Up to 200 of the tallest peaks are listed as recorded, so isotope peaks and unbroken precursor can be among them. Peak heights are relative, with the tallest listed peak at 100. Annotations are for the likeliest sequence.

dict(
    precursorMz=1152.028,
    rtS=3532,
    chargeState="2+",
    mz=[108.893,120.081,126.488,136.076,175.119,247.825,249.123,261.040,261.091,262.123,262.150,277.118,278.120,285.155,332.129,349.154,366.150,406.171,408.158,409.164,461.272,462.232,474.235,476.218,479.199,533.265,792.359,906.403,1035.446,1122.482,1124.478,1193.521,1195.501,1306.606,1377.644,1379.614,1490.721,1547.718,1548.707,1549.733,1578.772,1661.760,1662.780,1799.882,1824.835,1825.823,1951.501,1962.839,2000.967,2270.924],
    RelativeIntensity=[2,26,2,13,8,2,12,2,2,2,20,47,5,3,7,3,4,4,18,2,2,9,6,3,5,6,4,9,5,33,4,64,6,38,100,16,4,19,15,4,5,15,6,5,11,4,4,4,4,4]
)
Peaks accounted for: 120.081 is imm(F) | 136.076 is imm(Y) | 175.119 is y1 | 249.123 is a2 | 261.091 is internal EM | 262.150 is y2 | 277.118 is b2 | 278.120 is b2 iso1 | 285.155 is internal NGI | 332.129 is internal EMA | 366.150 is internal MAY | 406.171 is internal AYNG | 408.158 is b3 | 409.164 is b3 iso1 | 462.232 is y4 | 479.199 is b4 | 533.265 is y5 | 792.359 is y7 | 906.403 is y8 | 1035.446 is y9 | 1122.482 is y10 | 1193.521 is y11 | 1306.606 is y12 | 1377.644 is y13 | 1379.614 is b13-H2O | 1490.721 is y14 | 1547.718 is y15 | 1661.760 is y16 | 1824.835 is y17 | 1825.823 is y17 iso1
Proposed peptide: FEMAYNGIAIASENMQAAESR
Assignment confidence: firm, 99%
Mods: none; Calculated mass: 2302.0358 Da; Bond coverage: 17 of 20; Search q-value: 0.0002; Source protein: Flagellin (TPE_2206, S5ZWC7); Position in protein: 217-237

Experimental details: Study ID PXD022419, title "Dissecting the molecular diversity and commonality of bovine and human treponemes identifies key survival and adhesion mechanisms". Sample conditions: organism: Treponema pedis; material: cell pellet. Proteolysis was carried out with trypsin. Acquisition instrument: Q Exactive.